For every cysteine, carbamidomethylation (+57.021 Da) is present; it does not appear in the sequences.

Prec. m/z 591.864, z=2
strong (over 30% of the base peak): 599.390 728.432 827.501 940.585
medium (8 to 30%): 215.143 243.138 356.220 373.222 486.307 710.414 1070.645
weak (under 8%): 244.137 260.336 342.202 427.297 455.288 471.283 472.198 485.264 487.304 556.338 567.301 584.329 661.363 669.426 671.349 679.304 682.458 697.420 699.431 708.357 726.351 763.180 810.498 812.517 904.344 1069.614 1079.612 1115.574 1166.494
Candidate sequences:
  LELVEILPTR	secure
Modifications: none
Observed mass: 1181.713 Da
Fragment assignments: 373.222: y3, 486.307: y4, 599.390: y5, 728.432: y6, 827.501: y7, 940.585: y8, 1069.614: y9, 243.138: b2, 356.220: b3, 455.288: b4, 584.329: b5, 697.420: b6, 810.498: b7, 710.414: y6-18, 215.143: a2, 556.338: a5, 342.202: internal ELV

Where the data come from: The sample was obtained from Phytophthora nicotianae. Recorded for this sample: material: zoospore flagella membrane fraction; time: zoospore stage; medium: V8 liquid medium, then 2% water agar for 7 days, zoospores released in water; extract: membrane-enriched (Mem-PER), SDS-PAGE gel band in-gel tryptic digest. Digestion: trypsin. Run on timsTOF Pro.